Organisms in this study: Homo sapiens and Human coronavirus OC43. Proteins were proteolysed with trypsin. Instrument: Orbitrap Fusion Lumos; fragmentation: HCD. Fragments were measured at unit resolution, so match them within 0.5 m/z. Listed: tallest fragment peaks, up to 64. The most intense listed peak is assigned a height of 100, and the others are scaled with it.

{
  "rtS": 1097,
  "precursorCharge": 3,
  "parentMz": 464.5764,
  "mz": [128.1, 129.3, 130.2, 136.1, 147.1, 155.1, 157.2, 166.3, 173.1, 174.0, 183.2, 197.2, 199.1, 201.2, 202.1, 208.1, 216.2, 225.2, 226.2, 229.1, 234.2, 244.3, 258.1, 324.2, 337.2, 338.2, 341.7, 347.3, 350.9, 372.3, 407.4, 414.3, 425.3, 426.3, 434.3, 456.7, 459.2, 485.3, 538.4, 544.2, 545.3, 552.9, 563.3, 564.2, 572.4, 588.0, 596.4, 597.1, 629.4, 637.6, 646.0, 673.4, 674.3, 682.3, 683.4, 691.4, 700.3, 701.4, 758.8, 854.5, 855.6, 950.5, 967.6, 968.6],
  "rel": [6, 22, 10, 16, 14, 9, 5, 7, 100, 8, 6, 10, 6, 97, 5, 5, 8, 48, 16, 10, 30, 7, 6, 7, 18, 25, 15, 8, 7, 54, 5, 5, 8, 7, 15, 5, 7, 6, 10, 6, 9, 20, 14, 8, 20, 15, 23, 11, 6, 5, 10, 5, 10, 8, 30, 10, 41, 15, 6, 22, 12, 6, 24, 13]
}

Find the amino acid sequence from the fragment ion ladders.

For the precursor at m/z 464.5764 in charge state 3+, the neutral mass is 1390.707 Da.

y series, C-terminal end first, starting from the mass of water plus a proton (19.018):
y1 147.1: +128.1 = K/Q
y2 234.2: +87.1 = S
y3 347.3: +113.1 = L/I
y4 434.3: +87.0 = S
y5 563.3: +129.0 = E
y6 691.4: +128.1 = K/Q
y7 854.5: +163.1 = Y
y8 967.6: +113.1 = L/I
Subtract the last y ion from the whole peptide (MH+): 424.1 = residues not identified by this step

The b-ion series, read from the N-terminus, with a start of 1.007 (one proton):
b2 201.2: +200.2 = a gap, perhaps A + E, or L/I + S, or T + V
b4 425.3: +224.1 = a gap, perhaps H + S
b5 538.4: +113.1 = L/I

Putting the steps together: <200.2><224.1>LY(K/Q)ESLS(K/Q). This is not a full sequence. L = Leu or Ile.

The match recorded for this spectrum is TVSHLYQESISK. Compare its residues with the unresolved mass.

TV weighs 200.116, for the gap of 200.2.
SH weighs 224.091, for the gap of 224.1.
Total: 1390.709 Da calculated, 1390.707 Da from the precursor.

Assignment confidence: 0.99
Ions assigned: immonium Y at 136.1, y1 at 147.1, a2 at 173.1, b2-H2O at 183.2, b2 at 201.2, y2-H2O at 216.2, y2 at 234.2, y3 at 347.3, b4 at 425.3, y4 at 434.3, b5 at 538.4, y5-H2O at 545.3, y9++ at 552.9, y5 at 563.3, y10++ at 596.4, y11++ at 646.0, b6-H2O at 683.4, y6 at 691.4, y7 at 854.5, y7 iso1 at 855.6, y8 at 967.6, y8 iso1 at 968.6